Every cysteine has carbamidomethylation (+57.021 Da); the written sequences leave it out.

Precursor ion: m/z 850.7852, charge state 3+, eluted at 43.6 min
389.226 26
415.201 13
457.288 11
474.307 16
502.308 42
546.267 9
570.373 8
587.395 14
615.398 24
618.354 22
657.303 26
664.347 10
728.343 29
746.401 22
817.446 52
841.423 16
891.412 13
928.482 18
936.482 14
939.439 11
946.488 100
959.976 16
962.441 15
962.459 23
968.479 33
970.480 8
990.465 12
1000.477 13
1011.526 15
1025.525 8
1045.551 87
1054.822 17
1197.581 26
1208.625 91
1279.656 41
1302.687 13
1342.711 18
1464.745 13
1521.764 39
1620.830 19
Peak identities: 618.354 = y6 | 746.401 = y7 +Q | 817.446 = y8 +A | 946.488 = y9 +E | 1045.551 = y10 +V | 1208.625 = y11 +Y | 1279.656 = y12 +A | 1464.745 = y14 +GQ | 1521.764 = y15 +G | 1620.830 = y16 +V | 968.479 = y19++ +PAM[Oxidation] | 389.226 = b4 | 502.308 = b5 +L | 615.398 = b6 +L | 1342.711 = b14 | 928.482 = y9-H2O | 936.482 = y19-CH4SO++ | 959.976 = y19-NH3++ | 474.307 = a5 | 587.395 = a6 | 415.201 = internal PAM[Oxidation]V
Peptide matches:
  FAIGLLPAM[Oxidation]VGGQAYVEAQDGLSVK - very strong
Mods: oxidation on M9
Error: +5.4 ppm
Bond coverage: 13 of 24
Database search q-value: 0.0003
Residues the ladder does not order: F1-G4, P7-M9, G12-Q13, D20-K25

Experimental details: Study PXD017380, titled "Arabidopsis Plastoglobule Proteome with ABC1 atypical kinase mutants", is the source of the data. Organism(s): Arabidopsis thaliana. Experimental condition: strain: Col-0; time: 2.5 weeks growth; medium: soil, 16 hour photoperiod. The peptides come from proteins digested with trypsin. The instrument used was Q Exactive.